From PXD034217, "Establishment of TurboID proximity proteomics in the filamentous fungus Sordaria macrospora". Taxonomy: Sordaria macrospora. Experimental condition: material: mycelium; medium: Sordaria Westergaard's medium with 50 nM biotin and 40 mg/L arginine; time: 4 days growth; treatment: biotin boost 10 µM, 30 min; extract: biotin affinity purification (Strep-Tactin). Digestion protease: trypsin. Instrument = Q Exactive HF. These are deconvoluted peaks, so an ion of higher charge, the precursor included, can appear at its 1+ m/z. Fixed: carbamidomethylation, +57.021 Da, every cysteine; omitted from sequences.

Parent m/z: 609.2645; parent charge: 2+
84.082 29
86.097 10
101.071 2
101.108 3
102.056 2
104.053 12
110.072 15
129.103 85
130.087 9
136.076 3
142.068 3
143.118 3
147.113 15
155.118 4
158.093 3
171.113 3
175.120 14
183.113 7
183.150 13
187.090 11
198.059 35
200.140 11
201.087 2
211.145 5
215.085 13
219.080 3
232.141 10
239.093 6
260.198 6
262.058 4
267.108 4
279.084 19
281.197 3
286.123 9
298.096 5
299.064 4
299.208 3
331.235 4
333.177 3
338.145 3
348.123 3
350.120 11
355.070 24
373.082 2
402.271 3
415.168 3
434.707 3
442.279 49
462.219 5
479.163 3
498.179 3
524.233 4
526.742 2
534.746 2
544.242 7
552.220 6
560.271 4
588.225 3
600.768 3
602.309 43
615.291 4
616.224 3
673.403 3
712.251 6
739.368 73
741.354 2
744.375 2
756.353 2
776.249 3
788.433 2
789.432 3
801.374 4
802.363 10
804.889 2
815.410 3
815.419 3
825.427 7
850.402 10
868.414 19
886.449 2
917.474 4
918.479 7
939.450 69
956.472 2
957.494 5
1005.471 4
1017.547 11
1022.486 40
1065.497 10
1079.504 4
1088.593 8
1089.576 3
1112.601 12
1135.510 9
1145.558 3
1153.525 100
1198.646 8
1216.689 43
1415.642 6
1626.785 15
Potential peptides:
* M(+15.99)MAEHCPLGR (55%)
* MM(+15.99)AEHCPLGR (45%)
Precursor neutral mass: 1216.514 Da
Assignments (best match): 86.097 imm(L/I) | 102.056 imm(E) | 104.053 imm(M) | 110.072 imm(H) | 158.093 y1-NH3 | 175.120 y1 | 215.085 b2-CH4SO | 232.141 y2 | 279.084 b2 | 286.123 b3-CH4SO | 338.145 int. AEH | 350.120 b3 | 415.168 b4-CH4SO | 434.707 y7^2+ | 442.279 y4 | 479.163 b4 | 498.179 int. AEHC | 526.742 y9-H2O^2+ | 588.225 a5 | 602.309 y5 | 616.224 b5 | 712.251 b6-CH4SO | 739.368 y6 | 776.249 b6 | 850.402 y7-H2O | 868.414 y7 | 939.450 y8